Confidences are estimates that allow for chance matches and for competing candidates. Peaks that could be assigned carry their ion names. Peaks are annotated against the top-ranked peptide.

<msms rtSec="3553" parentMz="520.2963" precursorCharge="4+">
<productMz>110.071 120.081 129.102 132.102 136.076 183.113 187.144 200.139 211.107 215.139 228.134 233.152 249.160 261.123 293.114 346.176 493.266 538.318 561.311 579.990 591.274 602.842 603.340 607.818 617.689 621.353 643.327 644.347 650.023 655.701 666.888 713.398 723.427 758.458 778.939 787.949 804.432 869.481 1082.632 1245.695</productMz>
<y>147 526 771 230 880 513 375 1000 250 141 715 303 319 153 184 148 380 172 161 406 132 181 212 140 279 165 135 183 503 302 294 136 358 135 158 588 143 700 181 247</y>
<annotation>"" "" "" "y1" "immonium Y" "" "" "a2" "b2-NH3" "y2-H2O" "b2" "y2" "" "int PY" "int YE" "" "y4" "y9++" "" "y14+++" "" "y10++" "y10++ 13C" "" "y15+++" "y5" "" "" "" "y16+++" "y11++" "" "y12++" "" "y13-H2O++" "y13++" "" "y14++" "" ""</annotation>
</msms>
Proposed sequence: LNLYELKEGRQIKPYTL, 0.99
Elemental formula: C96H156N24O27
Calculated mass: 2077.1572 Da
Precursor error: -0.5 ppm
Intensity explained: 62%
Cleavages seen: 12 of 16
Species: Homo sapiens
Residues whose order the peaks leave open: G9-I12, P14-Y15

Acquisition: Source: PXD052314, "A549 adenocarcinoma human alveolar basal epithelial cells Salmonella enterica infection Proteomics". Organisms in this study: Escherichia coli and Homo sapiens. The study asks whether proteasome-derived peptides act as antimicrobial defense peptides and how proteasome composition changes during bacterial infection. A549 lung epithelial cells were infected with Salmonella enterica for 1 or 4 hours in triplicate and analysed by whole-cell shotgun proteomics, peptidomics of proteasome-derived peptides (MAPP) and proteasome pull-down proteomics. Experimental condition: strain: A549; material: cells. Peptides analyzed as is, no protease digest. Instrument and fragmentation method: Orbitrap Exploris 480, HCD.